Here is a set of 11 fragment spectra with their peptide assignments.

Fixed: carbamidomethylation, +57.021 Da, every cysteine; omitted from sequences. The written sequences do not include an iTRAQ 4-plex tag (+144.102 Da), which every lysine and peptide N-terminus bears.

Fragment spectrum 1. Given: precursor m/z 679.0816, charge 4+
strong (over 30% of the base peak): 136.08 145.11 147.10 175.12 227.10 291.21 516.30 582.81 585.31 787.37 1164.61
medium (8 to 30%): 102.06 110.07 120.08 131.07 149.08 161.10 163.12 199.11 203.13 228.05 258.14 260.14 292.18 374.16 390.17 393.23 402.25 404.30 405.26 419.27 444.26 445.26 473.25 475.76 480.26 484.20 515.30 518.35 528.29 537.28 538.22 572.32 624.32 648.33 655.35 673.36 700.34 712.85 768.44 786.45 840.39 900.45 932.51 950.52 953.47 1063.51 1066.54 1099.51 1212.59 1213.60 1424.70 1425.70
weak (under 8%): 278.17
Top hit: RLQYGTSVDMEPEYISDGPQQR (99%)
Molecular formula: C113[13C]3H181N32[15N]O40S; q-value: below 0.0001; Taxon: Mus musculus
Matched peaks:
* 175.12 = y1+
* 528.29 = y4+
* 585.31 = y5+
* 700.34 = y6+
* 787.37 = y7+
* 900.45 = y8+
* 1063.51 = y9+
* 950.52 = b7+
* 475.76 = b7++
* 1164.61 = b9+
* 582.81 = b9++
* 648.33 = b10++
* 1424.70 = b11+
* 712.85 = b11++
* 932.51 = b7-H2O+
* 199.11 = int. EP-CO
* 227.10 = int. EP
* 390.17 = int. PEY
* 102.06 = imm(E)
* 136.08 = imm(Y)
* 145.11 = intact tag
* 1425.70 = b11+ 13C

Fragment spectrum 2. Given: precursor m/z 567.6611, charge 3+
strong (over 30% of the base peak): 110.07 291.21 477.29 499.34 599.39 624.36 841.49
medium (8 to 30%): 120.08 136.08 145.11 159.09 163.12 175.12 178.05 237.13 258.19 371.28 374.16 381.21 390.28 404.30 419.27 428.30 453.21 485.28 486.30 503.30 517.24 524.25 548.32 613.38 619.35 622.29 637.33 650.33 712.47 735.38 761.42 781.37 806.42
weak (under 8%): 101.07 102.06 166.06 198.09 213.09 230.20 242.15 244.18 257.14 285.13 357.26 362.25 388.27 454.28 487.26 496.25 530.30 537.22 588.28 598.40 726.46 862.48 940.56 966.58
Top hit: IIQNLDVHFWK (99%)
Molecular formula: C76[13C]6H125N19[15N]2O18; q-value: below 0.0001; Taxon: Mus musculus
Matched peaks:
* 291.21 = y1+
* 477.29 = y2+
* 624.36 = y3+
* 761.42 = y4+
* 381.21 = y4++
* 258.19 = b1+
* 371.28 = b2+
* 499.34 = b3+
* 613.38 = b4+
* 726.46 = b5+
* 841.49 = b6+
* 940.56 = b7+
* 530.30 = b8-H2O++
* 230.20 = a1+
* 237.13 = int. VH
* 242.15 = int. IQ
* 257.14 = int. HF-CO
* 285.13 = int. HF
* 101.07 = imm(Q)
* 110.07 = imm(H)
* 120.08 = imm(F)
* 159.09 = imm(W)
* 145.11 = intact tag

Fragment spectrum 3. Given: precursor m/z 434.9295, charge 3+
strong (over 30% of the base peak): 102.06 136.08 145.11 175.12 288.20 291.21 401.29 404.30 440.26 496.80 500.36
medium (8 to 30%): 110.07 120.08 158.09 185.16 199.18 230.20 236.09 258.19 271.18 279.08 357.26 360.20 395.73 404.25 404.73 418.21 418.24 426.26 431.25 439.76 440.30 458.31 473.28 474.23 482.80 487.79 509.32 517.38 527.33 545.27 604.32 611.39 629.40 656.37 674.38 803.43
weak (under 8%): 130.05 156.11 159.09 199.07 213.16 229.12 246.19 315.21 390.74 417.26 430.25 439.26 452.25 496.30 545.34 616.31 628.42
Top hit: IVTSEEVIIR (99%)
Molecular formula: C55[13C]3H103N14[15N]O18; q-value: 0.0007; Taxon: Mus musculus
Matched peaks:
* 175.12 = y1+
* 288.20 = y2+
* 401.29 = y3+
* 500.36 = y4+
* 629.40 = y5+
* 258.19 = b1+
* 357.26 = b2+
* 458.31 = b3+
* 545.34 = b4+
* 674.38 = b5+
* 803.43 = b6+
* 158.09 = y1-NH3+
* 271.18 = y2-NH3+
* 611.39 = y5-H2O+
* 440.30 = b3-H2O+
* 527.33 = b4-H2O+
* 656.37 = b5-H2O+
* 230.20 = a1+
* 102.06 = imm(E)
* 145.11 = intact tag

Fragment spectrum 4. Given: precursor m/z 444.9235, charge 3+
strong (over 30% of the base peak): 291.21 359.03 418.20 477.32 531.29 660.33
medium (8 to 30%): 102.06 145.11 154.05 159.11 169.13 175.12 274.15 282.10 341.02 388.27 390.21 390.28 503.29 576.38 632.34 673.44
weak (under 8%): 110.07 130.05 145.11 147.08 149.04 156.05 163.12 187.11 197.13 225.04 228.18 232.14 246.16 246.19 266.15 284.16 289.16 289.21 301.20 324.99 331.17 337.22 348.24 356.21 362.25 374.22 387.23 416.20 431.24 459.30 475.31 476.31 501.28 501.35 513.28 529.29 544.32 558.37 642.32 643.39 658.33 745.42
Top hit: SGEIEPVSVK (99%)
Molecular formula: C53[13C]6H101N13[15N]2O19; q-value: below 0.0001
Matched peaks:
* 291.21 = y1+
* 390.28 = y2+
* 477.32 = y3+
* 576.38 = y4+
* 673.44 = y5+
* 337.22 = y5++
* 232.14 = b1+
* 289.16 = b2+
* 418.20 = b3+
* 531.29 = b4+
* 660.33 = b5+
* 459.30 = y3-H2O+
* 558.37 = y4-H2O+
* 513.28 = b4-H2O+
* 642.32 = b5-H2O+
* 390.21 = a3+
* 503.29 = a4+
* 632.34 = a5+
* 159.11 = int. VS-CO
* 169.13 = int. PV-CO
* 187.11 = int. VS
* 197.13 = int. PV
* 266.15 = int. PVS-H2O
* 284.16 = int. PVS
* 102.06 = imm(E)
* 145.11 = intact tag

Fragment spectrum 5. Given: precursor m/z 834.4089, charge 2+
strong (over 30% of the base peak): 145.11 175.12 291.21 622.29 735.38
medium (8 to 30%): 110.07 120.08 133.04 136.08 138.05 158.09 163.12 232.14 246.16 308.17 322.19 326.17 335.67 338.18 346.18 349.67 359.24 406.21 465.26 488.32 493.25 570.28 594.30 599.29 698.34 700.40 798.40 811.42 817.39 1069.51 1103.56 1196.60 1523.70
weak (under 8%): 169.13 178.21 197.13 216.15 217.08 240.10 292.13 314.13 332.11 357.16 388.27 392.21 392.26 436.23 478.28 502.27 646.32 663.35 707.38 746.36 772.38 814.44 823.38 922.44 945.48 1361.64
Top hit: YQYFVCPVEYR (90%)
Molecular formula: C76[13C]3H110N17[15N]O20S; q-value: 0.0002; Taxon: Mus musculus
Matched peaks:
* 175.12 = y1+
* 338.18 = y2+
* 663.35 = y5+
* 823.38 = y6+
* 922.44 = y7+
* 1069.51 = y8+
* 308.17 = b1+
* 436.23 = b2+
* 599.29 = b3+
* 746.36 = b4+
* 158.09 = y1-NH3+
* 646.32 = y5-NH3+
* 120.08 = imm(F)
* 133.04 = imm(C(cam))
* 136.08 = imm(Y)
* 145.11 = intact tag

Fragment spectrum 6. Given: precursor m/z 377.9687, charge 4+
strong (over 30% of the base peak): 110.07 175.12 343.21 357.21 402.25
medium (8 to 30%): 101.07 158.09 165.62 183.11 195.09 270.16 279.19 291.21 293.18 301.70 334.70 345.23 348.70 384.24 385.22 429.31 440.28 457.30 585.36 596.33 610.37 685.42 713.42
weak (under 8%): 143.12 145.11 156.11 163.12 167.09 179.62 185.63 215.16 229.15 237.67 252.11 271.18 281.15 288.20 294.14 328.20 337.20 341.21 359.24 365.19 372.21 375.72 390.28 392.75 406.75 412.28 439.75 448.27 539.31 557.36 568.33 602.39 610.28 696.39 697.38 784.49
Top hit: RGVQQVTGHGGLR (99%)
Molecular formula: C60[13C]3H109N24[15N]O18; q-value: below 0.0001; Taxon: Mus musculus
Matched peaks:
* 175.12 = y1+
* 288.20 = y2+
* 345.23 = y3+
* 402.25 = y4+
* 539.31 = y5+
* 270.16 = y5++
* 596.33 = y6+
* 697.38 = y7+
* 179.62 = b2++
* 457.30 = b3+
* 229.15 = b3++
* 585.36 = b4+
* 293.18 = b4++
* 713.42 = b5+
* 357.21 = b5++
* 406.75 = b6++
* 158.09 = y1-NH3+
* 271.18 = y2-NH3+
* 328.20 = y3-NH3+
* 384.24 = y4-H2O+
* 385.22 = y4-NH3+
* 341.21 = b2-NH3+
* 440.28 = b3-NH3+
* 568.33 = b4-NH3+
* 696.39 = b5-NH3+
* 348.70 = b5-NH3++
* 448.27 = b7-H2O++
* 429.31 = a3+
* 557.36 = a4+
* 685.42 = a5+
* 167.09 = int. GH-CO
* 195.09 = int. GH
* 252.11 = int. GHG
* 365.19 = int. HGGL
* 101.07 = imm(Q)
* 110.07 = imm(H)
* 145.11 = intact tag

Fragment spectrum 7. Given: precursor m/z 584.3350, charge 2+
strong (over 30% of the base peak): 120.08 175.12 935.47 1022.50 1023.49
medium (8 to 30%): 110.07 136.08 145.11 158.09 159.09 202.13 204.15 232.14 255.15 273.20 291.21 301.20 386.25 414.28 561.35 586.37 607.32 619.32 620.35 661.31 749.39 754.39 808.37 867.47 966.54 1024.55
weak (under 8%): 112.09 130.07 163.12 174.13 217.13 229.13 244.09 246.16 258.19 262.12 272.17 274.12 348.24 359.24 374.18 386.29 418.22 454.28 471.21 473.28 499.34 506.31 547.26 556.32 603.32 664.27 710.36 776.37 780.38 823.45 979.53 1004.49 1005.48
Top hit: GVLFFSTPR (99%)
Molecular formula: C53[13C]3H86N13[15N]O13; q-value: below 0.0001; Taxon: Mus musculus
Matched peaks:
* 175.12 = y1+
* 272.17 = y2+
* 607.32 = y5+
* 754.39 = y6+
* 867.47 = y7+
* 966.54 = y8+
* 202.13 = b1+
* 301.20 = b2+
* 414.28 = b3+
* 561.35 = b4+
* 158.09 = y1-NH3+
* 255.15 = y2-NH3+
* 174.13 = a1+
* 273.20 = a2+
* 386.29 = a3+
* 112.09 = imm(R-NH3)
* 120.08 = imm(F)
* 145.11 = intact tag

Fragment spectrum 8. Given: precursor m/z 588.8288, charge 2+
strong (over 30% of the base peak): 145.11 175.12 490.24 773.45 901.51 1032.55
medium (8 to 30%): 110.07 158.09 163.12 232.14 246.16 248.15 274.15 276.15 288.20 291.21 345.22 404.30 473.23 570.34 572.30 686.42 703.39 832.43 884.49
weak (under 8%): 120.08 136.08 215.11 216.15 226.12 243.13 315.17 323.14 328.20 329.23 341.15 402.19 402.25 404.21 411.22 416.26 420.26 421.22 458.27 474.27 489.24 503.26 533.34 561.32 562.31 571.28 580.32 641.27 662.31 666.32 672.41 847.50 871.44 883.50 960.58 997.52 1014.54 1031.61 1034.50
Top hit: MQSVIELGR (99%)
Molecular formula: C47[13C]3H89N14[15N]O15S; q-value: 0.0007; Taxon: Mus musculus
Matched peaks:
* 175.12 = y1+
* 232.14 = y2+
* 345.22 = y3+
* 474.27 = y4+
* 686.42 = y6+
* 773.45 = y7+
* 901.51 = y8+
* 276.15 = b1+
* 404.21 = b2+
* 703.39 = b5+
* 832.43 = b6+
* 158.09 = y1-NH3+
* 215.11 = y2-NH3+
* 328.20 = y3-NH3+
* 883.50 = y8-H2O+
* 884.49 = y8-NH3+
* 473.23 = b3-H2O+
* 572.30 = b4-H2O+
* 248.15 = a1+
* 580.32 = p-NH3++
* 315.17 = int. QSV
* 145.11 = intact tag

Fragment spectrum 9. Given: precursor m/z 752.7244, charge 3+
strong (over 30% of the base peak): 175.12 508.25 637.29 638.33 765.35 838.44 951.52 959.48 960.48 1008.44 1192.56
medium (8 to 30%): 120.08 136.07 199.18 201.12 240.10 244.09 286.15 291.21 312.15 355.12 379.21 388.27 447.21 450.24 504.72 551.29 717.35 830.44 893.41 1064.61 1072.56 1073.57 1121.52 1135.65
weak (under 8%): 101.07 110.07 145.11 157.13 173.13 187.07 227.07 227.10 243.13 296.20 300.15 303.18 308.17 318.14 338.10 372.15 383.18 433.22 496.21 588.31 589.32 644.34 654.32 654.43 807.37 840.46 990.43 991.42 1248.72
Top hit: YAEEQQDLALLSISTFQR (99%)
Molecular formula: C97[13C]3H158N25[15N]O33; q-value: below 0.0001
Matched peaks:
* 175.12 = y1+
* 303.18 = y2+
* 450.24 = y3+
* 551.29 = y4+
* 638.33 = y5+
* 838.44 = y7+
* 951.52 = y8+
* 1064.61 = y9+
* 1135.65 = y10+
* 1248.72 = y11+
* 308.17 = b1+
* 379.21 = b2+
* 508.25 = b3+
* 637.29 = b4+
* 765.35 = b5+
* 893.41 = b6+
* 1008.44 = b7+
* 1121.52 = b8+
* 1192.56 = b9+
* 286.15 = y2-NH3+
* 433.22 = y3-NH3+
* 990.43 = b7-H2O+
* 991.42 = b7-NH3+
* 173.13 = int. LS-CO
* 201.12 = int. LS
* 244.09 = int. QD
* 300.15 = int. DLA
* 372.15 = int. QQD
* 101.07 = imm(Q)
* 120.08 = imm(F)
* 136.07 = imm(Y)
* 145.11 = intact tag

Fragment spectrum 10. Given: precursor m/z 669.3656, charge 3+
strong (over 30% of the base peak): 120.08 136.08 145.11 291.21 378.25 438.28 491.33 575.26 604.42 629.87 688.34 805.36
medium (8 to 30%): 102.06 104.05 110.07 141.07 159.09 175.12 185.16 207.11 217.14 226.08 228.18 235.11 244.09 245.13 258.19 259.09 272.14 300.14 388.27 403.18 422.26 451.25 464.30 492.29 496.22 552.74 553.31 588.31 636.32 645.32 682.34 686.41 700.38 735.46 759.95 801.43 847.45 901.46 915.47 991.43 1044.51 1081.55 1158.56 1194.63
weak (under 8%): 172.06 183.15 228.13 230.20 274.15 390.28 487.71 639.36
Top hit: EWDLLNENIMLLSK (99%)
Molecular formula: C85[13C]6H148N20[15N]2O26S; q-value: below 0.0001; Taxon: Mus musculus
Matched peaks:
* 291.21 = y1+
* 378.25 = y2+
* 491.33 = y3+
* 604.42 = y4+
* 735.46 = y5+
* 274.15 = b1+
* 575.26 = b3+
* 688.34 = b4+
* 801.43 = b5+
* 915.47 = b6+
* 1044.51 = b7+
* 1158.56 = b8+
* 102.06 = imm(E)
* 104.05 = imm(M)
* 159.09 = imm(W)
* 145.11 = intact tag

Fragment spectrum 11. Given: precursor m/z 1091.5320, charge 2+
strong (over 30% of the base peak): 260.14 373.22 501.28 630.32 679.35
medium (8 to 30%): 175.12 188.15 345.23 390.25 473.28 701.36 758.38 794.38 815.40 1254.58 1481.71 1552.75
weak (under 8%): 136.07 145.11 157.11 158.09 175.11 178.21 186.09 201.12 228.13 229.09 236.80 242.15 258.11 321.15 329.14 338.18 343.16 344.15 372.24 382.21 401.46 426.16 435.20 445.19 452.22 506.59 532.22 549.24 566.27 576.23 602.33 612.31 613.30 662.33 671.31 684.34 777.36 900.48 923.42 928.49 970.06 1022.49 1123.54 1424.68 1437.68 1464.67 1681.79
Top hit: DIQEAGGIMTVEDLNNYR (99%)
Molecular formula: C89[13C]3H148N25[15N]O33S; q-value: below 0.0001; Taxon: Mus musculus
Matched peaks:
* 175.12 = y1+
* 338.18 = y2+
* 452.22 = y3+
* 566.27 = y4+
* 679.35 = y5+
* 794.38 = y6+
* 923.42 = y7+
* 1022.49 = y8+
* 1123.54 = y9+
* 1254.58 = y10+
* 684.34 = y11++
* 1424.68 = y12+
* 1481.71 = y13+
* 1552.75 = y14+
* 1681.79 = y15+
* 260.14 = b1+
* 373.22 = b2+
* 501.28 = b3+
* 630.32 = b4+
* 701.36 = b5+
* 758.38 = b6+
* 815.40 = b7+
* 928.49 = b8+
* 157.11 = y1-H2O+
* 158.09 = y1-NH3+
* 321.15 = y2-NH3+
* 435.20 = y3-NH3+
* 549.24 = y4-NH3+
* 662.33 = y5-NH3+
* 777.36 = y6-NH3+
* 1464.67 = y13-NH3+
* 612.31 = b4-H2O+
* 613.30 = b4-NH3+
* 345.23 = a2+
* 473.28 = a3+
* 602.33 = a4+
* 900.48 = a8+
* 186.09 = int. AGG
* 201.12 = int. TV
* 228.13 = int. LN
* 229.09 = int. NN
* 242.15 = int. IQ
* 258.11 = int. QE
* 329.14 = int. QEA
* 343.16 = int. DLN
* 344.15 = int. VED
* 445.19 = int. TVED
* 136.07 = imm(Y)
* 145.11 = intact tag

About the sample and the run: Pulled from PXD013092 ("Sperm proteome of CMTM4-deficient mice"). Material from Mus musculus was analysed. Recorded for this sample: material: sperm; itraq mix: Cmtm4 knockout and wild type. Cleavage enzyme: trypsin. The instrument used was Q Exactive.